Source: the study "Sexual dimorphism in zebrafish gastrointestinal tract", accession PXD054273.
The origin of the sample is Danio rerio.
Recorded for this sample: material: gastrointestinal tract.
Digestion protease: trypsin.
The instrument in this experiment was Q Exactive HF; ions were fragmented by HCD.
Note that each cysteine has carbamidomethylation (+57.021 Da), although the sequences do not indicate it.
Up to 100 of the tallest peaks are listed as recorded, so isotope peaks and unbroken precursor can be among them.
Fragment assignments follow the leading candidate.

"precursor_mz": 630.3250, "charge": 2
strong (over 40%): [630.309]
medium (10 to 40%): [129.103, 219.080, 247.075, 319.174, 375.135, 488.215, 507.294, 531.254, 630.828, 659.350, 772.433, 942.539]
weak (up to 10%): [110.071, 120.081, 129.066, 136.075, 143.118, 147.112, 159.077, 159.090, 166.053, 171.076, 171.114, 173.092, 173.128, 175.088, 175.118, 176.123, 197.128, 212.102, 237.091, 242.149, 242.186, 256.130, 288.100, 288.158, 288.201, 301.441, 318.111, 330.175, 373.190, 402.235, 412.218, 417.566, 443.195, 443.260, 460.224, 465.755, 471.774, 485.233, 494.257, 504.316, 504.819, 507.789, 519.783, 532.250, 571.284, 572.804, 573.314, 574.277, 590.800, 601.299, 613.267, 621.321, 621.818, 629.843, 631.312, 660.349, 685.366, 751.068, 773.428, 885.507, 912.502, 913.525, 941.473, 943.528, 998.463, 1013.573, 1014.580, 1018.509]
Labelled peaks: 175.12 (y1 +R), 319.17 (y3 +SG), 531.25 (y5 +PD), 659.35 (y6 +K), 330.18 (y6^2), 772.43 (y7 +L), 885.51 (y8 +L), 443.26 (y8^2), 942.54 (y9 +G), 471.77 (y9^2), 1013.57 (y10 +A), 507.29 (y10^2), 572.80 (y11^2 +M), 247.08 (b2 +DM), 318.11 (b3 +A), 375.14 (b4 +G), 488.22 (b5 +L), 601.30 (b6 +L), 941.47 (b9 +KPD), 219.08 (a2), 460.22 (a5), 621.32 (prec-18^2), 129.07 (int. AG), 143.12 (int. GL-28), 171.11 (int. GL), 242.15 (int. AGL), 242.19 (int. LK), 373.19 (int. MAGL), 176.12 (y1+i), 621.82 (prec-18^2+i), 660.35 (y6+i), 1014.58 (y10+i)
Candidates, best first: {"DMAGLLKPDSGR": "99%"}
Modifications: none
Calculated monoisotopic mass: 1258.6340 Da
Intensity explained: 49%
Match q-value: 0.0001
Precursor neutral mass: 1258.635 Da
Order not fixed by the main ion series: P8-D9, S10-G11